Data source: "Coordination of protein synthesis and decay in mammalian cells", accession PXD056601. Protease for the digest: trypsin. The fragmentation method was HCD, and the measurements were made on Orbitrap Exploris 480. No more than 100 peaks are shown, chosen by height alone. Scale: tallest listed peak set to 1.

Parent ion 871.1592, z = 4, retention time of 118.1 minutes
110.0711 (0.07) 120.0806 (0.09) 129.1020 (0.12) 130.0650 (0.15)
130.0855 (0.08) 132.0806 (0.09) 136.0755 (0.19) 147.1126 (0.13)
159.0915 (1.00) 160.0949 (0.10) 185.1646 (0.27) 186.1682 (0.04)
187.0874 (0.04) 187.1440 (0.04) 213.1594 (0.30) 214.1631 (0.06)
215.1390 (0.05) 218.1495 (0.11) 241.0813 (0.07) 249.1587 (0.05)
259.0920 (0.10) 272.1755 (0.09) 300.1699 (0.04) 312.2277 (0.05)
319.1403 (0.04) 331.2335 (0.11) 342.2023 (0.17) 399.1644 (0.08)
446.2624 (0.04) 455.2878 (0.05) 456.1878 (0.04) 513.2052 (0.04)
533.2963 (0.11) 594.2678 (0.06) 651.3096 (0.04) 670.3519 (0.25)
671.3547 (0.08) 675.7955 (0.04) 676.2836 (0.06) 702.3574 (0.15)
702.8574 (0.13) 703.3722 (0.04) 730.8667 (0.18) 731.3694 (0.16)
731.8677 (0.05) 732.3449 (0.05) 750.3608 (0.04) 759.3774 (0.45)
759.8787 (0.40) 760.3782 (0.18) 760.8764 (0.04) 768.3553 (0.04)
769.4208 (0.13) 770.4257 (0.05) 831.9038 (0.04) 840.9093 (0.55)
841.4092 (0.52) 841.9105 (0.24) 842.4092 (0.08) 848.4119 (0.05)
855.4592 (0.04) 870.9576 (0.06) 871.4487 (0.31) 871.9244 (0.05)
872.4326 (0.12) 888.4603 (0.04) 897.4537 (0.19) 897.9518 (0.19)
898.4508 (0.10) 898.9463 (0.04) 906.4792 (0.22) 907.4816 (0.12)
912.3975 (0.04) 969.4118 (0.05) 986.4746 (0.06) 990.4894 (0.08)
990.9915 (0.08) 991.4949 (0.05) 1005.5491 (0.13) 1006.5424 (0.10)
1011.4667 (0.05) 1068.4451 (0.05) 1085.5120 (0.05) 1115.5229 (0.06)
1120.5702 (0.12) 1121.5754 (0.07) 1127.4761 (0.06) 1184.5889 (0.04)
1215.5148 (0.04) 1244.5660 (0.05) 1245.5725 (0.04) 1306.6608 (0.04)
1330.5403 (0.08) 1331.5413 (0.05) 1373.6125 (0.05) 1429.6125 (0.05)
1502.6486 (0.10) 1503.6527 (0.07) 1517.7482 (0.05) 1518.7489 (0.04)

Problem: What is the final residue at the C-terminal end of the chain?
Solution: K, lysine.

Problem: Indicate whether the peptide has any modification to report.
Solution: The answer is no.

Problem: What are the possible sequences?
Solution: LVELSGGTGGDEEEEWLYGGPWDVHVHSDLAK
Probability correct: 99%

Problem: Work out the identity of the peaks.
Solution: 147.1126 is y1; 218.1495 is y2; 331.2335 is y3; 446.2624 is y4; 533.2963 is y5; 670.3519 is y6; 769.4208 is y7; 906.4792 is y8; 1005.5491 is y9; 1120.5702 is y10; 1306.6608 is y11; 702.3574 is y12^2; 730.8667 is y13^2; 1517.7482 is y14; 759.3774 is y14^2; 840.9093 is y15^2; 897.4537 is y16^2; 990.4894 is y17^2; 213.1594 is b2; 342.2023 is b3; 455.2878 is b4; 986.4746 is b11; 1115.5229 is b12; 1244.5660 is b13; 1373.6125 is b14; 1502.6486 is b15; 129.1020 is y1-H2O; 130.0855 is y1-NH3; 888.4603 is y8-H2O; 831.9038 is y15-H2O^2; 185.1646 is a2; 241.0813 is EE-H2O internal; 259.0920 is EE internal; 272.1755 is WL-CO internal; 300.1699 is WL internal; 399.1644 is PWD internal; 456.1878 is GPWD internal; 110.0711 is imm. H; 136.0755 is imm. Y; 159.0915 is imm. W; 160.0949 is imm. W iso1; 186.1682 is a2 iso1; 214.1631 is b2 iso1; 671.3547 is y6 iso1; 702.8574 is y12^2 iso1; 731.3694 is y13^2 iso1; 731.8677 is y13^2 iso2; 759.8787 is y14^2 iso1; 760.3782 is y14^2 iso2; 760.8764 is y14^2 iso3; 770.4257 is y7 iso1; 841.4092 is y15^2 iso1; 841.9105 is y15^2 iso2; 842.4092 is y15^2 iso3; 897.9518 is y16^2 iso1; 898.4508 is y16^2 iso2; 898.9463 is y16^2 iso3; 907.4816 is y8 iso1; 990.9915 is y17^2 iso1; 991.4949 is y17^2 iso2; 1121.5754 is y10 iso1; 1245.5725 is b13 iso1; 1503.6527 is b15 iso1; 1518.7489 is y14 iso1

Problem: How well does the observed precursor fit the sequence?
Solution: That is an error of -0.9 ppm, since the calculated m/z is 871.1600.

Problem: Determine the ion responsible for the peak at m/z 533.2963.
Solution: That's y5 at m/z 533.2963, in other words the last 5 residues (SDLAK), charge 1+.

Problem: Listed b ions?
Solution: b2, b3, b4, b11, b12, b13, b14 and b15.

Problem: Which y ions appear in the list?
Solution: y1, y2, y3, y4, y5, y6, y7, y8, y9, y10, y11, y12, y13, y14, y15, y16 and y17.